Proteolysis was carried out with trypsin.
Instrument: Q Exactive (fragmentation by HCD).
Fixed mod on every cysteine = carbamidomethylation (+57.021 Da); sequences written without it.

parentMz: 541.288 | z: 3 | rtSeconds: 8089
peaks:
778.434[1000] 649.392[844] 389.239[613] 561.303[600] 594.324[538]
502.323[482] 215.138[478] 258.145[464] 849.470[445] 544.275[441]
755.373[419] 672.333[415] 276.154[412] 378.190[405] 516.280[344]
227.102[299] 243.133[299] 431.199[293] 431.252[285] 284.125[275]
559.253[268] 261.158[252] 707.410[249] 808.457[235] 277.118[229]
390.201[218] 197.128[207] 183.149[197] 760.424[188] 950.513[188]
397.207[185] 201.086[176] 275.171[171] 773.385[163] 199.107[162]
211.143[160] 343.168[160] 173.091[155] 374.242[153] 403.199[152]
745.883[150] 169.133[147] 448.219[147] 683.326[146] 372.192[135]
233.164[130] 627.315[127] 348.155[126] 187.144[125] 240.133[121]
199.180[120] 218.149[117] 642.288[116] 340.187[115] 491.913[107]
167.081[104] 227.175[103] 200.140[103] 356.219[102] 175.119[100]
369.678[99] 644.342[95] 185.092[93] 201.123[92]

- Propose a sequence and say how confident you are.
  LPEGFQTAEFLLEK - confident, 99%

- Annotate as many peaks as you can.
  * 778.43 = y6+
* 649.39 = y5+
* 389.24 = y3+
* 502.32 = y4+
* 215.14 = internal LE-CO
* 258.15 = y2-H2O+
* 849.47 = y7+
* 544.28 = b5+
* 755.37 = b7-H2O+
* 672.33 = b6+
* 276.15 = y2+
* 516.28 = a5+
* 227.10 = internal PE
* 243.13 = internal LE
* 284.13 = internal PEG
* 559.25 = internal PEGFQ
* 261.16 = internal FL
* 277.12 = internal EF
* 390.20 = internal EFL
* 183.15 = a2+
* 760.42 = y6-H2O+
* 950.51 = y8+
* 397.21 = b4+
* 201.09 = internal AE
* 773.39 = b7+
* 199.11 = internal PE-CO
* 211.14 = b2+
* 173.09 = internal TA
* 374.24 = internal FLL
* 745.88 = y13-H2O++
* 448.22 = internal FQTA
* 372.19 = internal EFL-H2O
* 233.16 = internal FL-CO
* 348.16 = internal AEF
* 199.18 = internal LL-CO
* 340.19 = b3+
* 227.18 = internal LL
* 356.22 = internal LLE
* 644.34 = a6+